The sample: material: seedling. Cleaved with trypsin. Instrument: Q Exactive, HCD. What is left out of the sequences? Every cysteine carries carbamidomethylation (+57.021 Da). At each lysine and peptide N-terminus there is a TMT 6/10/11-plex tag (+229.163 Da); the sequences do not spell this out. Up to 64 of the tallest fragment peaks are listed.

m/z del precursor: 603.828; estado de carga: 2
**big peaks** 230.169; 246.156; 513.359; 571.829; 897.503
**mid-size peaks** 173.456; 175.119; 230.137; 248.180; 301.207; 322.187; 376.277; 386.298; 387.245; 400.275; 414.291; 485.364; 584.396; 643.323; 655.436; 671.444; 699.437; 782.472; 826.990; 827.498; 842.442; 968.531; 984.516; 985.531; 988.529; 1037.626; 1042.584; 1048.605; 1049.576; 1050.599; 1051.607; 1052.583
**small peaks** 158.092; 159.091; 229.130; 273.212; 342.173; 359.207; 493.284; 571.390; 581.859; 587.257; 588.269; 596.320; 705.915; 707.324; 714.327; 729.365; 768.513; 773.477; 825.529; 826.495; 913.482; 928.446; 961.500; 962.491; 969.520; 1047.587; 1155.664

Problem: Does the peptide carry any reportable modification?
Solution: Yes. Modification list: oxidation on M5.

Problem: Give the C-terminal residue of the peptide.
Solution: R, that is, arginine.

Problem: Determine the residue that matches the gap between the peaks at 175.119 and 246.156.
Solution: The residue mass of alanine (A) is 71.037, which matches the gap of 71.037.

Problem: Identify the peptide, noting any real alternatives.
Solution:
- AIVWM(ox)DAR [99%]

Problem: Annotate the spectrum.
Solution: 571.829 (parent-CH4SO++), 246.156 (y2+), 897.503 (b6-CH4SO+), 513.359 (b3+), 230.169 (cleaved tag), 175.119 (y1+), 414.291 (b2+), 671.444 (a4+), 699.437 (b4+), 301.207 (b1+), 386.298 (a2+), 485.364 (a3+), 782.472 (b5-CH4SO+), 158.092 (y1-NH3+), 273.212 (a1+), 729.365 (y6-CH4SO+), 159.091 (immonium W), 961.500 (b6+), 229.130 (y2-NH3+)

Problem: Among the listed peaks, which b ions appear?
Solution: b1, b2, b3, b4 and b6.

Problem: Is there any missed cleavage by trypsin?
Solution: Zero missed sites.

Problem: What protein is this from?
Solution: Glycerol kinase (GLPK, Q9M8L4), residues 106 to 113 (shared; other genes: 2).